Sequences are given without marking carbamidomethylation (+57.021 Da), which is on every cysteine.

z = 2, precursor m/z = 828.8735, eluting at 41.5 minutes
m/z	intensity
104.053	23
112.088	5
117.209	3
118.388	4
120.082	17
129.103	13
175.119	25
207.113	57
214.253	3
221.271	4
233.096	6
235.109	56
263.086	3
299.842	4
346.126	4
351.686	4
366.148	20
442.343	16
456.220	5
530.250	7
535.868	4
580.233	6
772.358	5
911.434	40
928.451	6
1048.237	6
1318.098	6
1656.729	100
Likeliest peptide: SFMMTMPEEQNRR - 90%
Mods: none; Explained intensity: 83%; Bond coverage: 5 of 12; Measured neutral mass: 1655.732 Da; Residues whose order the peaks leave open: S1-F2, M4-T5, P7-R12
Ion assignments: 104.053 imm M, 112.088 imm R-NH3, 120.082 imm F, 175.119 y1, 207.113 a2, 233.096 internal MT, 235.109 b2, 263.086 internal MM, 366.148 b3, 456.220 y7-NH3 2+, 530.250 y8 2+, 580.233 b5-H2O, 911.434 y7-NH3, 928.451 y7, 1656.729 p

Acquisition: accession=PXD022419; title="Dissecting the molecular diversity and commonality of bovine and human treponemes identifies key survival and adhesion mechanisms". Sample details: material: cell pellet. Cleavage enzyme: trypsin. Acquired on Q Exactive.